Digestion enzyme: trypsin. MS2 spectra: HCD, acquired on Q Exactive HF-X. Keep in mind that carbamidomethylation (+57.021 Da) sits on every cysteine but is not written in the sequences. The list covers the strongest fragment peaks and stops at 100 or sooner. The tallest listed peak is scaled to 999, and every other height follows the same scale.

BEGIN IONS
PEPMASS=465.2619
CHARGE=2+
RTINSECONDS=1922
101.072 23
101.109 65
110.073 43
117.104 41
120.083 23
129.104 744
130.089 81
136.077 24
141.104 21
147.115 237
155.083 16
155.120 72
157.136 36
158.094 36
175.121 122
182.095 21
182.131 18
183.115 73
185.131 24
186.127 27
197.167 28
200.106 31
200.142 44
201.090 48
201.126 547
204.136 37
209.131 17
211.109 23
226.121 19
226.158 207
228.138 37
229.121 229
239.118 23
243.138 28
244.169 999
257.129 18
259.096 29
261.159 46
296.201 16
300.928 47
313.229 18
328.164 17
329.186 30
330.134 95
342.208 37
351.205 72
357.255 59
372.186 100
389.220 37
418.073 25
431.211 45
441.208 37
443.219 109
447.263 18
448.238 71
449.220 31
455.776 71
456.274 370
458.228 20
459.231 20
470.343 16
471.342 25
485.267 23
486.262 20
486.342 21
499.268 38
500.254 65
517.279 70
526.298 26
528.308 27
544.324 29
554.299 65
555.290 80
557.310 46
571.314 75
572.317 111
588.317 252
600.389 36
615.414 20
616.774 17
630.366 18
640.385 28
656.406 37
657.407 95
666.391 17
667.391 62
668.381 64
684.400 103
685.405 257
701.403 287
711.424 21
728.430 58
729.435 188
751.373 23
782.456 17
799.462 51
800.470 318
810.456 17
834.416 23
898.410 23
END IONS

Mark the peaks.
147.115 = y1 +K | 261.159 = y2 +N | 389.220 = y3 +Q | 517.279 = y4 +Q | 588.317 = y5 +A | 701.403 = y6 +L | 351.205 = y6 2+ | 229.121 = b2 +DL | 342.208 = b3 +L | 129.104 = y1-H2O | 130.089 = y1-NH3 | 499.268 = y4-H2O | 500.254 = y4-NH3 | 211.109 = b2-H2O | 201.126 = a2 | 328.164 = int(AQQ) | 101.072 = Imm-Q | 101.109 = Imm-K

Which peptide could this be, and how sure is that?
DLLAQQNK (0.99)